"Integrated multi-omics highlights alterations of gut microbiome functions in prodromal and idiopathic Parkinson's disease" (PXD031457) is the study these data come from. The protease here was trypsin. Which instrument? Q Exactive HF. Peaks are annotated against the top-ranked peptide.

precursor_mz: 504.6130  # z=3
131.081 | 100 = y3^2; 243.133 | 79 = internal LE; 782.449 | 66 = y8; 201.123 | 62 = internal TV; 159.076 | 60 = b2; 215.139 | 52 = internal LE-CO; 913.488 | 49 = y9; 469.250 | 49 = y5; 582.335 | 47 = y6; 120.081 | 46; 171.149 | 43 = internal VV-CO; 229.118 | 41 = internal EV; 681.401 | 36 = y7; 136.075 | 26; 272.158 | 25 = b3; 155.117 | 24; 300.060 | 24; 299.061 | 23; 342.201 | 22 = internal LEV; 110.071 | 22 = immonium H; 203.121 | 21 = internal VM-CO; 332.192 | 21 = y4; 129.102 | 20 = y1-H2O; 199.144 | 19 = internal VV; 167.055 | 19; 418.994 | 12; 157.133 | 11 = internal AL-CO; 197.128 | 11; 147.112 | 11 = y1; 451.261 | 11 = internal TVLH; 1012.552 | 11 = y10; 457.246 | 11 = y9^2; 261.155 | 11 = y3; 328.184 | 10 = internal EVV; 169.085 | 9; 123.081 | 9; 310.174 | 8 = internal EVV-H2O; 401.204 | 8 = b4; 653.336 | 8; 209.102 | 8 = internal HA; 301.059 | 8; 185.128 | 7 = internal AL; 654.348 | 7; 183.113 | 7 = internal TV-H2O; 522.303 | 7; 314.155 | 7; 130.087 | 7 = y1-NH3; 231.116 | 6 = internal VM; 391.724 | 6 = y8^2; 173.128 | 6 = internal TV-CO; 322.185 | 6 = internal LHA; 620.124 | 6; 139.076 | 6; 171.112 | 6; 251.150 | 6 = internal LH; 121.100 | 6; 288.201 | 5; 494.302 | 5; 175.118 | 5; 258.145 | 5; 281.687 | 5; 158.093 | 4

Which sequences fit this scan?
1) SALEVVMTVLHAGGK, confident

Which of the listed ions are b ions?
b2, b3 and b4.

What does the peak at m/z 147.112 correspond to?
The identity of the m/z 147.112 peak is y1: the last residue (K), charge 1+.

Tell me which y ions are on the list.
y1, y3, y4, y5, y6, y7, y8, y9 and y10.